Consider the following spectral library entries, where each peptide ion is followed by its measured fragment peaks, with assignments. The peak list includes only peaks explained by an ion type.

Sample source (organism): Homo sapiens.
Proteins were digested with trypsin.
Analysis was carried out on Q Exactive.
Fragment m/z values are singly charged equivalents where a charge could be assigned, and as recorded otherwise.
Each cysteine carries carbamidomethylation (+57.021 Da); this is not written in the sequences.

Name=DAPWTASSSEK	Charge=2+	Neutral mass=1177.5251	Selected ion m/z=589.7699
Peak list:
129.102 <15>[y1-H2O] 147.113 <28>[y1] 159.077 <108>[a2]
187.071 <25>[b2] 256.144 <145>[int. PW-CO] 284.141 <157>[int. PW]
385.187 <28>[int. PWT] 537.251 <37>[y5] 608.289 <91>[y6]
709.337 <437>[y7] 895.413 <210>[y8] 974.459 <210>[y9-H2O]
992.468 <999>[y9]
//
Probability: 0.99